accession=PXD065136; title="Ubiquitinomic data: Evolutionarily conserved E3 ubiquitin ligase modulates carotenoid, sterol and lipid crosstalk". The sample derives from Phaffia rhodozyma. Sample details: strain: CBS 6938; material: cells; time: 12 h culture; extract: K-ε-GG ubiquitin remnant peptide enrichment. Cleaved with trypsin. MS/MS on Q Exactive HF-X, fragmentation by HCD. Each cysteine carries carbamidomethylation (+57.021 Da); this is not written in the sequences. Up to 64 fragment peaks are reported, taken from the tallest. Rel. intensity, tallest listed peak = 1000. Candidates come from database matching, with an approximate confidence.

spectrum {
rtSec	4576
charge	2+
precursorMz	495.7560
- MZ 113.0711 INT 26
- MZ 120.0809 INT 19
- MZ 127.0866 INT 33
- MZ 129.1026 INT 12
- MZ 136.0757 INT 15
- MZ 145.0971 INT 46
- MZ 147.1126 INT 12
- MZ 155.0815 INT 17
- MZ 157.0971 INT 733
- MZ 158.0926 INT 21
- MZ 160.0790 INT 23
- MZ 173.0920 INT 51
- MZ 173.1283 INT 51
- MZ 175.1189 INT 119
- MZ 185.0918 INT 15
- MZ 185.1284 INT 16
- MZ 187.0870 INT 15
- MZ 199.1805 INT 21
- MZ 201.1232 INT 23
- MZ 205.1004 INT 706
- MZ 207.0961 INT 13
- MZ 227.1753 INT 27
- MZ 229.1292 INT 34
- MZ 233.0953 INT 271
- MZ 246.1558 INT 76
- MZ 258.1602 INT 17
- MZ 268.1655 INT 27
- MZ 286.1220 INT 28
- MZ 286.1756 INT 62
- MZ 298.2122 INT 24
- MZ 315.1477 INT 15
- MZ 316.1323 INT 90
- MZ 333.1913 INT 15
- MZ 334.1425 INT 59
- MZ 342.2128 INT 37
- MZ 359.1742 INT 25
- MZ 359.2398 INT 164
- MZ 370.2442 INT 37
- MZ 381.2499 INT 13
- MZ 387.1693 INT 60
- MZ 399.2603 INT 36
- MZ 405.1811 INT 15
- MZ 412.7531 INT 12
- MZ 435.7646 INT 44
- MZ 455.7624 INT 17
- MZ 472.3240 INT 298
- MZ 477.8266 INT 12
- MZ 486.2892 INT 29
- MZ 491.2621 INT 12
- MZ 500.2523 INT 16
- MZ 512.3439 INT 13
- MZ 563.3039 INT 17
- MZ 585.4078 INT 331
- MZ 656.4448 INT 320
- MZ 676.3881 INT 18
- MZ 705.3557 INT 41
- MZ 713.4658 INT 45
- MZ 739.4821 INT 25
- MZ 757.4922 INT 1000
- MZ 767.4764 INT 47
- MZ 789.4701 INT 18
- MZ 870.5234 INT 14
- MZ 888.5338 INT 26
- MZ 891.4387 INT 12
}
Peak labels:
y1 +K: 147.1126
y2 +W: 333.1913
y4 +AS: 491.2621
y6 +DV: 705.3557
y7 +W: 891.4387
b4: 500.2523
y1-H2O: 129.1026
a2: 258.1602
What it could be:
#1 VWDVASWK [good]
Modified residues: none
Chemical formula: C48H67N11O12
Theoretical neutral mass: 989.4971 Da
Precursor error: +0.4 ppm
Intensity explained: 3%
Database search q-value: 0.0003
Taxon: Phaffia rhodozyma
Observed mass: 989.497 Da
Another precursor seems to contribute: TMTALLLAR (2+, m/z 495.29): y1 175.1189, b2 233.0953, y2 246.1558, b3 334.1425, y3 359.2398, b4 405.1811, y4 472.3240, y5 585.4078, y6 656.4448, y7 757.4922, y8 888.5338